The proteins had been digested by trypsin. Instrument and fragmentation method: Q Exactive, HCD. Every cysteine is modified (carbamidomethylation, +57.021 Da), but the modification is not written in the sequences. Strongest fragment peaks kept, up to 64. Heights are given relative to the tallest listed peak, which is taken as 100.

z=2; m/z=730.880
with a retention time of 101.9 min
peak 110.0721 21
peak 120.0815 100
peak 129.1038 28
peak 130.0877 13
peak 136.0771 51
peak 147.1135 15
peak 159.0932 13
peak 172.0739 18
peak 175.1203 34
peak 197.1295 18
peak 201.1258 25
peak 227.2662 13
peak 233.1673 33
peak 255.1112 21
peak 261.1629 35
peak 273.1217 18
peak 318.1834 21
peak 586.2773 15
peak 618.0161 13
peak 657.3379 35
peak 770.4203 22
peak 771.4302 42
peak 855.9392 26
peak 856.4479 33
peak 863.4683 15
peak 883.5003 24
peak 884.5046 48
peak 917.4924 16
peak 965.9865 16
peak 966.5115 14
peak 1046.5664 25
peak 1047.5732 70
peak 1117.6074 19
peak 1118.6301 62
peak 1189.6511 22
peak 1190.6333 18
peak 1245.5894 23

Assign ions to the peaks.
y1 +R = 175.1203, y5 = 657.3379, y6 +L = 770.4203, y7 +L = 883.5003, y8 +Y = 1046.5664, y9 +A = 1117.6074, b2 +GN = 172.0739, b3 +T = 273.1217, b3-H2O = 255.1112, imm. F = 120.0815, imm. Y = 136.0771

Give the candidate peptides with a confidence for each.
GNTAAYLLYAFTR (very high, 99%)

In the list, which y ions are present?
y1, y5, y6, y7, y8 and y9.

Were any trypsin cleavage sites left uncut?
It has none.

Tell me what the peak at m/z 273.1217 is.
Peak at m/z 273.1217, assigned b3: the first 3 residues (GNT), charge 1+.

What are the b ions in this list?
b2 and b3.